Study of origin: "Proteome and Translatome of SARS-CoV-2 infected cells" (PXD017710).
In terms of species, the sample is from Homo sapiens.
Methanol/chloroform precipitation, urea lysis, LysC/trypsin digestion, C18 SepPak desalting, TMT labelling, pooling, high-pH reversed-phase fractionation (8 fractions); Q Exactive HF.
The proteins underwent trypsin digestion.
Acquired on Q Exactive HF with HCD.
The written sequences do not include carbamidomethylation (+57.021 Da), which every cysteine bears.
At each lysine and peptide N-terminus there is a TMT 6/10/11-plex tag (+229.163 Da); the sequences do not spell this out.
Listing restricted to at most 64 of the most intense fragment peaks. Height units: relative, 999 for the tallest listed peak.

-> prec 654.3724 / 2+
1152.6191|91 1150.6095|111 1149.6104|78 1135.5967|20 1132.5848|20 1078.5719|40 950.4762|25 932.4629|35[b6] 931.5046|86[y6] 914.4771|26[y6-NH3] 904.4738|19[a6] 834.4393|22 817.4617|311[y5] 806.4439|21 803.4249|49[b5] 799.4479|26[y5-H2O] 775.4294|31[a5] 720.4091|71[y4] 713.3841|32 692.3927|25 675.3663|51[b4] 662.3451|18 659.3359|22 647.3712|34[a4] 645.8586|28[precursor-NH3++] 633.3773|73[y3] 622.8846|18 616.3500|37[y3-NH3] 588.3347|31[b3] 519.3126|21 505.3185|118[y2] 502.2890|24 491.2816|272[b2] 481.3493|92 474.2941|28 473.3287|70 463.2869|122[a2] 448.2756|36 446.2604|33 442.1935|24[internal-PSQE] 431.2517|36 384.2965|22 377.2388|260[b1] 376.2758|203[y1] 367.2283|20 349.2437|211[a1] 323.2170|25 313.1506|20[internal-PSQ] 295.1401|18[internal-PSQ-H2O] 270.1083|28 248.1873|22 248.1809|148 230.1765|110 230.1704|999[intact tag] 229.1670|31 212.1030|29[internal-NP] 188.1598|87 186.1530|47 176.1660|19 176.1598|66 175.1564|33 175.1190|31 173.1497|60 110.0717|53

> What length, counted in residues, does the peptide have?
7 residues long.

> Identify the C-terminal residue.
Residue: lysine (K).

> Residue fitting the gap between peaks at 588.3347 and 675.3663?
Here the gap is 87.0316, a match for serine (S) with its residue mass of 87.0320.

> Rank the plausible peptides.
FNPSQEK (confidence 99%)

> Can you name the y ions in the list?
y1, y2, y3, y4, y5 and y6.